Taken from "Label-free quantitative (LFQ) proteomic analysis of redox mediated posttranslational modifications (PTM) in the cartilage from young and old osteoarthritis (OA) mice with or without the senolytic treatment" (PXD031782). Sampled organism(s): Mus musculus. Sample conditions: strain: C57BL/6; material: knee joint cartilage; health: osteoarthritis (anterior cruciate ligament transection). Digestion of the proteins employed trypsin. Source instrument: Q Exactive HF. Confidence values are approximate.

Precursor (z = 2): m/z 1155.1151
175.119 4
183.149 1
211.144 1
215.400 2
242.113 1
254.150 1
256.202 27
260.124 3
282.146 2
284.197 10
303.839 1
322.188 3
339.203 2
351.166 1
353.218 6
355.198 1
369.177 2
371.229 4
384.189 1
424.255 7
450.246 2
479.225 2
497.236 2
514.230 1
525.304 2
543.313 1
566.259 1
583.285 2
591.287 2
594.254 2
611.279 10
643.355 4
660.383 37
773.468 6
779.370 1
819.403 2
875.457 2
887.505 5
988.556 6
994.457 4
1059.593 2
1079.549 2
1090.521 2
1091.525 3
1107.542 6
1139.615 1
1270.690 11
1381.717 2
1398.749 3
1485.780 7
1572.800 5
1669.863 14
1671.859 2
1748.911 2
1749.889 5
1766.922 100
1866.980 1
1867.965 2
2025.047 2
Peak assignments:
* 175.119 = y1+ +R
* 322.188 = y2+ +F
* 450.246 = y3+ +Q
* 660.383 = y5+ +PL
* 773.468 = y6+ +I
* 887.505 = y7+ +N
* 988.556 = y8+ +T
* 1059.593 = y9+ +A
* 1270.690 = y11+ +NP
* 1398.749 = y12+ +Q
* 1485.780 = y13+ +S
* 1572.800 = y14+ +S
* 1669.863 = y15+ +P
* 1766.922 = y16+ +P
* 1867.965 = y17+ +T
* 284.197 = b2+ +[Carbamidomethyl]-LL
* 371.229 = b3+ +S
* 543.313 = b5+ +AT
* 643.355 = y5-NH3+
* 1139.615 = y10-NH3+
* 1381.717 = y12-NH3+
* 1748.911 = y16-H2O+
* 1749.889 = y16-NH3+
* 875.457 = y16-NH3++
* 353.218 = b3-H2O+
* 424.255 = b4-H2O+
* 525.304 = b5-H2O+
* 256.202 = a2+
* 183.149 = internal-IP-CO
* 211.144 = internal-IP
* 242.113 = internal-SAT-H2O
* 260.124 = internal-SAT
* 282.146 = internal-PPS
* 339.203 = internal-PLQ
* 369.177 = internal-PPSS
* 384.189 = internal-NPAT
* 497.236 = internal-PPSSQ
* 611.279 = internal-PPSSQN
Match: [Carbamidomethyl]-LLSATPPSSQNPATNIPLQFR
Conf.: 70%